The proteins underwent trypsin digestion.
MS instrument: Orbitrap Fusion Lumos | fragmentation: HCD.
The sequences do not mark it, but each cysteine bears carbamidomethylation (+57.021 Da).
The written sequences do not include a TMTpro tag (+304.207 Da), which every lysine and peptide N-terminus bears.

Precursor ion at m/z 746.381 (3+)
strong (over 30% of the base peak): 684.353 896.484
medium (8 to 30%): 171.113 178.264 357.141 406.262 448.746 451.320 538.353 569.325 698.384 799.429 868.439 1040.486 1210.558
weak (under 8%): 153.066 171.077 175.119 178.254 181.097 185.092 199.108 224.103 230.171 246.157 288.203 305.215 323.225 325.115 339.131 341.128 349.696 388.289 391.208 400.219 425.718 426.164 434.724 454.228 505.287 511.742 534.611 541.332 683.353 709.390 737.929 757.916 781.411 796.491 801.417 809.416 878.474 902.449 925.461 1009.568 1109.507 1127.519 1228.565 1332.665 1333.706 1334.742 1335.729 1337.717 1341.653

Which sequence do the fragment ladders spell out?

Precursor: m/z 746.381; charge: 3+; neutral mass: 2236.121 Da.

y series, reading in from the C-terminus, initial value water plus a proton (19.018):
y1 451.320: +432.302 = K(+304.21)
y2 538.353: +87.033 = S
y3 698.384: +160.031 = C(+57.02)
y4 799.429: +101.045 = T
y5 896.484: +97.055 = P
y6 1009.568: +113.084 = L/I
The gap from the last y ion to the whole peptide (MH+) is 1227.56, which corresponds to a stretch that the mass alone does not identify

b series from the N-terminal end, starting value H+ (1.007):
b1 406.262: +405.255 = T with the terminal +304.21
b2 569.325: +163.063 = Y
b3 684.353: +115.028 = D
b4 781.411: +97.058 = P
b5 868.439: +87.028 = S
b6 925.461: +57.022 = G
b7 1040.486: +115.025 = D
b8 1127.519: +87.033 = S
b9 1228.565: +101.046 = T
b10 1341.653: +113.088 = L/I

Answer: the peptide is TYDPSGDSTLPTCSK, with calculated mass 2236.118 Da. The mass differences alone cannot distinguish L from I.

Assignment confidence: almost certain
Peak assignments:
y1 +K 451.32
y2 +S 538.35
y3 +C 698.38
y3 2+ 349.70
y4 +T 799.43
y4 2+ 400.22
y5 +P 896.48
y5 2+ 448.75
y6 +L 1009.57
y6 2+ 505.29
b1 +T 406.26
b2 +Y 569.33
b3 +D 684.35
b4 +P 781.41
b5 +S 868.44
b6 +G 925.46
b7 +D 1040.49
b8 +S 1127.52
b9 +T 1228.57
b10 +L 1341.65
y5-H2O 878.47
b8-H2O 1109.51
b9-H2O 1210.56
a2 541.33
internal PT-CO 171.11
internal PT-H2O 181.10
internal PS 185.09
internal PT 199.11
internal DPSG 357.14
intact tag 305.22